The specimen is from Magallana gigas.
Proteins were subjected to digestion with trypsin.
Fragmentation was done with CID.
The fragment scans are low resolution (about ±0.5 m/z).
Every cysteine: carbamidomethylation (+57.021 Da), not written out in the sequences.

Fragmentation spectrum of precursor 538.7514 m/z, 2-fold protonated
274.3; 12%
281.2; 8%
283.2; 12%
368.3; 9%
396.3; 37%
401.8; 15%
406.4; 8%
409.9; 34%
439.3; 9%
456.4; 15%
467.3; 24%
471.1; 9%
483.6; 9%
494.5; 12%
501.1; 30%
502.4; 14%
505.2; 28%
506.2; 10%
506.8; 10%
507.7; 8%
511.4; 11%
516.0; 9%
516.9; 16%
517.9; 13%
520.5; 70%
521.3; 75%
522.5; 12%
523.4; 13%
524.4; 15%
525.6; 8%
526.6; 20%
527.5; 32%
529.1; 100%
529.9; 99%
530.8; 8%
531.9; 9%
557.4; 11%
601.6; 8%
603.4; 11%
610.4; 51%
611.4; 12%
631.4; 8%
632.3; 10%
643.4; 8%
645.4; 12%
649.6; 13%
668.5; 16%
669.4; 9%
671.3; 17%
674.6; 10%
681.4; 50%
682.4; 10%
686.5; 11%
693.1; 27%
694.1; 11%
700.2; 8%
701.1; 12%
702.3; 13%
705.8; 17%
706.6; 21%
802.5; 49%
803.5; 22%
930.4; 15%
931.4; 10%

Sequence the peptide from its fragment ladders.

Neutral precursor mass: 1075.488 Da, from m/z 538.7514 at charge 2+.

In the y series, reading runs from the C-terminus and begins at water plus a proton (19.018):
y 406.4: +387.4 = a gap (residues unknown)
y 610.4: +204.0 = tentatively F + G, or G + M(+15.99), order unknown
y 681.4: +71.0 = A
MH+ - last y ion: 395.1 = a gap (residues unknown)

The b series goes from the N-terminus, and its starting value is a proton (1.007):
b 396.3: +395.3 = a gap (residues unknown)
b 467.3: +71.0 = A
b 524.4: +57.1 = G
b 671.3: +146.9 = F
b 802.5: +131.2 = M
b 930.4: +127.9 = K/Q
Remainder from the last b ion to MH+ minus water: 128.1 = K/Q

Combined: [395.3]AGFM(K/Q)(K/Q). These steps give only the mass of each gap.

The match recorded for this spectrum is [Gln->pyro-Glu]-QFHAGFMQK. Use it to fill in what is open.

395.3 Da is [Gln->pyro-Glu]-QFH, whose residues add up to 395.159.
Calculated mass 1075.491 Da; observed 1075.488 Da.

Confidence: high, 99%
Peak labels: y3 at 406.4, y5 at 610.4, y6 at 681.4, y7²⁺ at 409.9, y8²⁺ at 483.6, b3 at 396.3, b4 at 467.3, b5 at 524.4, b6 at 671.3, b7 at 802.5, b8 at 930.4, a3 at 368.3, a6 at 643.4, y5 iso1 at 611.4, y6 iso1 at 682.4, b7 iso1 at 803.5, b8 iso1 at 931.4